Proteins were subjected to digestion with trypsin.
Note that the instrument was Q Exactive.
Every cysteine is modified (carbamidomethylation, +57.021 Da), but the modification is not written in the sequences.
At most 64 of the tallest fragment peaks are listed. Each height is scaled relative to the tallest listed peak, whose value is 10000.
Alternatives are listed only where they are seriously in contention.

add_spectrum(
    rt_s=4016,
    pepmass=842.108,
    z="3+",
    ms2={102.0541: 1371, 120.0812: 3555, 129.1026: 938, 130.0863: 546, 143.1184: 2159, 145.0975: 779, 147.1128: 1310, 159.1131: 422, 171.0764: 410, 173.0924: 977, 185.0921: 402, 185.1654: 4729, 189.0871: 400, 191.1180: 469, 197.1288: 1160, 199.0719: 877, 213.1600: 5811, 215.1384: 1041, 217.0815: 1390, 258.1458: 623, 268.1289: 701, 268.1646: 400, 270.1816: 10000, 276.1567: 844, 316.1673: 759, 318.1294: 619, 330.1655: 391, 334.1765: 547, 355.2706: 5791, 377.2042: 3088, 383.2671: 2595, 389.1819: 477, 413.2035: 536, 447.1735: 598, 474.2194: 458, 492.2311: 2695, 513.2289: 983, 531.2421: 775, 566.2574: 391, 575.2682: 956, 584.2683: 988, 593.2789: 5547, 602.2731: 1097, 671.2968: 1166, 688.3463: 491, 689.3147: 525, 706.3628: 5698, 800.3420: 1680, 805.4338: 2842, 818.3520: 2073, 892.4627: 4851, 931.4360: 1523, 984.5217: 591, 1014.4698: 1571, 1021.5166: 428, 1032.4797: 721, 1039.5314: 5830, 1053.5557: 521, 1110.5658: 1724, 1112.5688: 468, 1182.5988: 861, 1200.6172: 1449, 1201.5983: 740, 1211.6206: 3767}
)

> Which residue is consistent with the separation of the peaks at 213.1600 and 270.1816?
The gap amounts to 57.0216; the matching residue is glycine (G) at residue mass 57.0215.

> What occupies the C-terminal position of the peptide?
K, that is, lysine.

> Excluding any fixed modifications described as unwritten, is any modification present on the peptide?
None to report.

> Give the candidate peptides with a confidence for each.
LVGIPSTSGTASEITAFSVITDTEK
Confidence: near certain, 99%

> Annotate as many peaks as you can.
immonium E 102.0541
immonium F 120.0812
y1-H2O 129.1026
y1-NH3 130.0863
TA-CO internal 145.0975
y1 147.1128
ST-H2O internal 171.0764
TA internal 173.0924
PS internal 185.0921
a2 185.1654
ST internal 189.0871
IT-H2O internal 197.1288
SE-H2O internal 199.0719
b2 213.1600
IT internal 215.1384
SE internal 217.0815
y2-H2O 258.1458
GIP internal 268.1646
b3 270.1816
y2 276.1567
FSV-H2O internal 316.1673
TDT internal 318.1294
SEI internal 330.1655
FSV internal 334.1765
a4 355.2706
y3 377.2042
b4 383.2671
TDTE internal 447.1735
y4-H2O 474.2194
y4 492.2311
PSTSGT internal 531.2421
y5-H2O 575.2682
y5 593.2789
y6-H2O 688.3463
y6 706.3628
y7 805.4338
y8 892.4627
y9-H2O 1021.5166
y9 1039.5314
b12-H2O 1053.5557
y10 1110.5658
b13-H2O 1182.5988
b13 1200.6172
y11 1211.6206

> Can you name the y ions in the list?
y1, y2, y3, y4, y5, y6, y7, y8, y9, y10 and y11.